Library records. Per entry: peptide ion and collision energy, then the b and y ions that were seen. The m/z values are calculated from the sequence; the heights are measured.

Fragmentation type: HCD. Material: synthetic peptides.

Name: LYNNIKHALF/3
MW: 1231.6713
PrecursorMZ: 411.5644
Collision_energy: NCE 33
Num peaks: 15
166.086 100 y1
277.155 15 b2
279.170 12 y2
391.198 3 b3
442.243 4 b7^2
477.761 7 b8^2
478.769 8 y8^2
487.266 17 y4
505.241 9 b4
560.301 5 y9^2
615.361 19 y5
618.325 5 b5
728.445 8 y6
954.516 7 b8
956.531 4 y8

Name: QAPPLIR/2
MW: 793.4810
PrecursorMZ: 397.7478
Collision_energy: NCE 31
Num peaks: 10
175.119 10 y1
200.103 6 b2
249.674 13 y4^2
288.203 4 y2
297.156 1 b3
298.200 61 y5^2
401.287 7 y3
498.340 67 y4
595.393 100 y5
666.430 4 y6

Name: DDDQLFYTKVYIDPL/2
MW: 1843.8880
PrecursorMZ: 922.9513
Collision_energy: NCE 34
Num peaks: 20
132.102 2 y1
229.155 100 y2
231.061 13 b2
344.182 17 y3
346.088 14 b3
474.147 21 b4
587.231 17 b5
734.299 8 b6
750.411 1 y12^2
847.492 2 y7
865.438 1 y14^2
897.362 4 b7
948.540 2 y8
998.410 3 b8
1111.603 2 y9
1225.573 11 b10
1258.672 1 y10
1388.637 3 b11
1501.721 1 b12
1616.748 3 b13

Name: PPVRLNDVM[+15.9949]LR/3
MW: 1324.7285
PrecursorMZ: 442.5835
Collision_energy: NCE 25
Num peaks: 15
175.119 1 y1
195.113 1 b2
288.203 1 y2
339.208 1 b6^2
396.722 2 b7^2
435.238 2 y3
446.256 1 b8^2
516.785 1 y8^2
519.774 1 b9^2
534.307 4 y4
566.319 6 y9^2
576.316 1 b10^2
614.845 100 y10^2
649.334 1 y5
876.461 1 y7

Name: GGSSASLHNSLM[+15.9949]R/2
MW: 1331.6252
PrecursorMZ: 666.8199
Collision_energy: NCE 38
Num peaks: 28
115.050 23 b2
175.119 80 y1
202.082 60 b3
289.114 21 b4
322.154 16 y2
360.151 19 b5
387.190 81 y6^2
435.238 8 y3
443.732 15 y7^2
447.183 17 b6
487.248 25 y8^2
506.246 9 b11^2
522.270 40 y4
522.766 16 y9^2
560.267 12 b7
566.282 16 y10^2
609.798 10 y11^2
636.313 98 y5
638.309 6 y12^2
697.326 34 b8
773.372 100 y6
811.369 12 b9
886.456 24 y7
898.401 11 b10
973.488 37 y8
1011.485 6 b11
1044.526 14 y9
1131.557 5 y10

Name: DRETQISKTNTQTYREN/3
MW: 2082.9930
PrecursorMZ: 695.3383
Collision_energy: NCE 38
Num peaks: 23
133.061 15 y1
272.135 7 b2
315.646 12 b5^2
401.178 17 b3
415.704 4 b7^2
418.204 9 y3
502.226 21 b4
530.275 33 b9^2
581.268 24 y4
587.297 10 b10^2
627.807 8 y10^2
630.284 100 b5
671.323 7 y11^2
682.315 64 y5
743.368 57 b6
810.374 55 y6
830.400 56 b7
911.422 55 y7
958.495 33 b8
1025.465 54 y8
1126.512 52 y9
1254.607 8 y10
1341.639 9 y11

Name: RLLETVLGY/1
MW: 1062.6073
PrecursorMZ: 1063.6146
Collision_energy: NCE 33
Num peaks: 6
270.192 18 b2
512.319 100 b4
613.367 27 b5
712.435 27 b6
825.519 25 b7
882.541 60 b8